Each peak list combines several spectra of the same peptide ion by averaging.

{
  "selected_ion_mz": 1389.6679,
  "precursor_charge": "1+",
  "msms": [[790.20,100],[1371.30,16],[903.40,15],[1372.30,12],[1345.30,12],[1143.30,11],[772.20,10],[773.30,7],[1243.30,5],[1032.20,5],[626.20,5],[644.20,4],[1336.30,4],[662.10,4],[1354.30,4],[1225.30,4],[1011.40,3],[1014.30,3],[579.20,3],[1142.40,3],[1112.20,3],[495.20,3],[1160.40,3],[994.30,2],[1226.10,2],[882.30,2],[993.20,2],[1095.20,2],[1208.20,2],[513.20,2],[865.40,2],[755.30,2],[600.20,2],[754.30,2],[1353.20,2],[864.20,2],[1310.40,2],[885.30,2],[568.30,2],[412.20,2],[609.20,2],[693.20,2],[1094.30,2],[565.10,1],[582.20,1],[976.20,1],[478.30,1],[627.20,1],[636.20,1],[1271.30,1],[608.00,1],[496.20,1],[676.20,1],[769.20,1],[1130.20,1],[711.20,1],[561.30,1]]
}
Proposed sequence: TQQEIPNAETMK (confidence 99%)
Modified residues: none; Elemental formula: C57H96N16O22S; Intensity explained: 53%; Protein's organism: Escherichia coli
Labelled peaks:
y7-H2O+	772.20
y7+	790.20
y8+	903.40
y10-NH3+	1143.30
y10+	1160.40
precursor-H2O+	1371.30

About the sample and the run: The biological source of the sample is Escherichia coli. How were the ions fragmented? By CID. Fragment m/z values are accurate only to about 0.5.